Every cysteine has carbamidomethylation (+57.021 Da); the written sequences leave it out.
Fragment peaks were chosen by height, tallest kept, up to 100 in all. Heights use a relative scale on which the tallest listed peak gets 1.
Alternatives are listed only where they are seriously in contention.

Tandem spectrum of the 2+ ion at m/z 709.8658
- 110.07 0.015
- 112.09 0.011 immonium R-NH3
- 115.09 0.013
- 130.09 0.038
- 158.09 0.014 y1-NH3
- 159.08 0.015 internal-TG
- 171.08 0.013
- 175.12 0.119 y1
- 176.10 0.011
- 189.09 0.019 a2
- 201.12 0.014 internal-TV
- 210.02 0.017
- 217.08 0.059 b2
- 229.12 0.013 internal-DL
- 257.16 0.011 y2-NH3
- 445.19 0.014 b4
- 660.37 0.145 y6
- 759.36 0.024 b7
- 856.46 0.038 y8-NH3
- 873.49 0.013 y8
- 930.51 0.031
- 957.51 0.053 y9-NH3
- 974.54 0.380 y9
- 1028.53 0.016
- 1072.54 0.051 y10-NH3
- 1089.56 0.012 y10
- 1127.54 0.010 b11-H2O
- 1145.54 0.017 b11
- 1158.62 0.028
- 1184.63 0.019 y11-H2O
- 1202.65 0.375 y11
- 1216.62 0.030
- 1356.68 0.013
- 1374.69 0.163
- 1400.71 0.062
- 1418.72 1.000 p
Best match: TDLDTGRPSTTVR 0.99
Modified residues: none
Formula: C57H99N19O23
Calculated mass: 1417.7161 Da
Precursor error: +0.7 ppm
Intensity explained: 84%
Bond coverage: 7 of 12
Protein: Desmoglein-1 (DSG1, Q02413)
Residues: 410-422
Precursor neutral mass: 1417.717 Da
Specificity: one end was not made by the enzyme
Stretches of unproven order: T1-D2, G6-R7, P8-T11

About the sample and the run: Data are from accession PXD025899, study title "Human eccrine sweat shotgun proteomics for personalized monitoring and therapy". This one is from Homo sapiens. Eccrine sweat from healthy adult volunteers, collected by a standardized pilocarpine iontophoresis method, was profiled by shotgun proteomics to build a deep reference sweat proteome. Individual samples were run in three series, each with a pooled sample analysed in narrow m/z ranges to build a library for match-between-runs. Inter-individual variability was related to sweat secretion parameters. Conditions of this sample: material: eccrine sweat; clinical group: healthy. The sample was digested using trypsin. MS used: Q Exactive Plus. Fragment m/z values are singly charged equivalents where a charge could be assigned, and as recorded otherwise.